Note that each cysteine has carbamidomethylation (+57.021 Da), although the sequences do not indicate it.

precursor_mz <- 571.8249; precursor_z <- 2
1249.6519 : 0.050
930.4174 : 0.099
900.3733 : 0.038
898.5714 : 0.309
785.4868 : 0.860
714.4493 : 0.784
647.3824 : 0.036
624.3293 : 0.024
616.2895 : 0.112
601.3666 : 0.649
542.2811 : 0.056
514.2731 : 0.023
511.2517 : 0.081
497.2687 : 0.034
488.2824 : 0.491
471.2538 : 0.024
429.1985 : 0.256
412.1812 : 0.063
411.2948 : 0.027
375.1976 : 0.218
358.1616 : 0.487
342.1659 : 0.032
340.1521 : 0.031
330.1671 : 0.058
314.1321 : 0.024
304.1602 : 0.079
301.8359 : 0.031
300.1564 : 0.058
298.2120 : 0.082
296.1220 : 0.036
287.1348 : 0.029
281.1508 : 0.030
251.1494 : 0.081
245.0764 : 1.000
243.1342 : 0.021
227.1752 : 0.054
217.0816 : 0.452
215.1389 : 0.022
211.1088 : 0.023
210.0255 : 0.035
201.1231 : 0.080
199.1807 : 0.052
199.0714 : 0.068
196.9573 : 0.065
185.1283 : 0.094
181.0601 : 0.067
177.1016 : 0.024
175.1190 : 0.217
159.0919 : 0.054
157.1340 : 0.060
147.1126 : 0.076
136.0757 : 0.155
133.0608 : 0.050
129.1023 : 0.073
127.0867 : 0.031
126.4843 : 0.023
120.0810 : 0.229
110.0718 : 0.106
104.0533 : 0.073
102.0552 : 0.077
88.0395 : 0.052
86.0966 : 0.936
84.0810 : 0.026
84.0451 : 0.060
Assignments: 175.1190 y1, 304.1602 y2, 375.1976 y3, 488.2824 y4, 601.3666 y5, 714.4493 y6, 785.4868 y7, 898.5714 y8, 245.0764 b2, 358.1616 b3, 429.1985 b4, 542.2811 b5, 287.1348 y2-NH3, 471.2538 y4-NH3, 340.1521 b3-H2O, 88.0395 a1, 217.0816 a2, 330.1671 a3, 157.1340 int(LA-CO), 185.1283 int(LA), 199.1807 int(LL-CO), 215.1389 int(EL-CO), 227.1752 int(LL), 243.1342 int(EL), 298.2120 int(LAL), 411.2948 int(LALL), 84.0451 immonium E-H2O, 86.0966 immonium L/I, 102.0552 immonium E
Call: DELALLIAER
Confidence: almost certain, 99%
Modified residues: none
Elemental formula: C50H87N13O17
Monoisotopic mass: 1141.6343 Da
Precursor error: +0.8 ppm
Cleavages seen: 8 of 9
Protein match: TauD/TfdA-like domain-containing protein (SMACR_12729, A0A8S8ZL79)
Protein positions: 111-120
Protein's organism: Sordaria macrospora
Residues the ladder does not order: D1-E2

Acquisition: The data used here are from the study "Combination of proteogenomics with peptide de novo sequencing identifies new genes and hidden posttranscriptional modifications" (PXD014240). Organism: Sordaria macrospora. Conditions of this sample: strain: R19027 (wild type); genotype: wild type; genome: PRJNA391581; material: mycelium; time: 7 days; medium: BMM liquid medium; method: trypsin digestion, pH 8. Proteins were digested with trypsin.